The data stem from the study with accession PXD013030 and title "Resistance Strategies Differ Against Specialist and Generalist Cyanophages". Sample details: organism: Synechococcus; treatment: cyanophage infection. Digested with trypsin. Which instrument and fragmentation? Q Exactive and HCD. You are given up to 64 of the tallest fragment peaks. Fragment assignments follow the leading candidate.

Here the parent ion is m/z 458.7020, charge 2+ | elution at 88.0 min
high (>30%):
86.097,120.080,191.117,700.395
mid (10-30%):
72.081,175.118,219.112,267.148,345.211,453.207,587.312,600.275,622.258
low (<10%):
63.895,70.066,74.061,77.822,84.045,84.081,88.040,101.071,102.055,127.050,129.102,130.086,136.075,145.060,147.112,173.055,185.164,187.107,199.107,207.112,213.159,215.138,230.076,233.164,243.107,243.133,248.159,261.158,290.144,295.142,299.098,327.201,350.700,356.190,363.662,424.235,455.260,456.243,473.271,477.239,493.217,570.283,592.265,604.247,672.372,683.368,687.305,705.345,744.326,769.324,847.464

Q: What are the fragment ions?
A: 84.045 -> imm E-H2O, 102.055 -> imm E, 120.080 -> imm F, 175.118 -> y1, 267.148 -> a2, 295.142 -> b2, 493.217 -> y4, 604.247 -> y5-H2O, 622.258 -> y5, 769.324 -> y6

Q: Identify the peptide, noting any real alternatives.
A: FFESC[Carbamidomethyl]AR (confidence 0.98)

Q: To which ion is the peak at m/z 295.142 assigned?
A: The peak at m/z 295.142 belongs to b2, i.e. the first 2 residues (FF), charge 1+.

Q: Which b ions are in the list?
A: b2.

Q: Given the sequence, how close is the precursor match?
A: The m/z calculates to 458.7027, so the error is -1.6 ppm.